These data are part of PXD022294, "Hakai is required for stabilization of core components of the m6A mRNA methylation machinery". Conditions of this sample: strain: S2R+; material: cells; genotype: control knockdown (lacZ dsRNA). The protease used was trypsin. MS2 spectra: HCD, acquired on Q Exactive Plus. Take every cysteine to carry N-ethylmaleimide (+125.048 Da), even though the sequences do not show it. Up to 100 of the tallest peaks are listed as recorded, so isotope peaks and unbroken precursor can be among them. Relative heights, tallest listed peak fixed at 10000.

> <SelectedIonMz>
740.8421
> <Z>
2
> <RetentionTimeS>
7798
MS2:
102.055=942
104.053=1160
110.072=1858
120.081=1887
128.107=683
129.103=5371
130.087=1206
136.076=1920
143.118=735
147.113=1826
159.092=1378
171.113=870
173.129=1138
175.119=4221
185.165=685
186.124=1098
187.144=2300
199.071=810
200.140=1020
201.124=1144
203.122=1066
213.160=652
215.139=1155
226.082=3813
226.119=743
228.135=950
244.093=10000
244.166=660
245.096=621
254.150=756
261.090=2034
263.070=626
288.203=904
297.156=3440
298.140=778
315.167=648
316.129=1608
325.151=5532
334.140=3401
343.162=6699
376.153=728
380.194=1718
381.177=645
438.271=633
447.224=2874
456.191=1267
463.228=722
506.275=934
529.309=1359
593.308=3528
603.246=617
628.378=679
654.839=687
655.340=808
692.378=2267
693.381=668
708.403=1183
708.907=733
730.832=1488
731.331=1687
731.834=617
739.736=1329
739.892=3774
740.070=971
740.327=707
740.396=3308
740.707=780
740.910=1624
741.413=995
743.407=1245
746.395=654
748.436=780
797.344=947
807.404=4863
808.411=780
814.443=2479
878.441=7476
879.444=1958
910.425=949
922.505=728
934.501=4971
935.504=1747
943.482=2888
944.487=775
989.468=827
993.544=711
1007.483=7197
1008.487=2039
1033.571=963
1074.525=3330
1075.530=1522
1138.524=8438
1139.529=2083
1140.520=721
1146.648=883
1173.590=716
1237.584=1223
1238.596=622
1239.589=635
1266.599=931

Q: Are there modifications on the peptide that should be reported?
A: Reportable modification: yes; oxidation on M10.

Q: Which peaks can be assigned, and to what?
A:
| m/z | ion |
|---|---|
| 175.12 | y1 |
| 288.20 | y2 |
| 506.28 | y4 |
| 593.31 | y5 |
| 692.38 | y6 |
| 807.40 | y7 |
| 878.44 | y8 |
| 1007.48 | y9 |
| 1138.52 | y10 |
| 1237.58 | y11 |
| 244.09 | b2 |
| 343.16 | b3 |
| 603.25 | b5 |
| 529.31 | y5-CH4SO |
| 628.38 | y6-CH4SO |
| 743.41 | y7-CH4SO |
| 814.44 | y8-CH4SO |
| 943.48 | y9-CH4SO |
| 989.47 | y9-H2O |
| 1074.53 | y10-CH4SO |
| 1173.59 | y11-CH4SO |
| 226.08 | b2-H2O |
| 325.15 | b3-H2O |
| 456.19 | b4-H2O |
| 102.06 | a1 |
| 315.17 | a3 |
| 261.09 | int(ME) |
| 104.05 | immonium M |
| 245.10 | b2 13C |
| 693.38 | y6 13C |
| 808.41 | y7 13C |
| 879.44 | y8 13C |
| 944.49 | y9-CH4SO 13C |
| 1008.49 | y9 13C |
| 1075.53 | y10-CH4SO 13C |
| 1139.53 | y10 13C |
| 1238.60 | y11 13C |
| 1239.59 | y11 13C2 |

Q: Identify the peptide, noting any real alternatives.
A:
1. ENVMEADVSM(ox)AIR, 99%

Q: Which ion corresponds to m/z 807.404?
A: m/z 807.404 is due to y7, that is, the last 7 residues (DVSMAIR), charge 1+.

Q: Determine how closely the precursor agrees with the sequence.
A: -0.1 ppm, based on a calculated m/z of 740.8422.

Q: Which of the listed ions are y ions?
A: y1, y2, y4, y5, y6, y7, y8, y9, y10 and y11.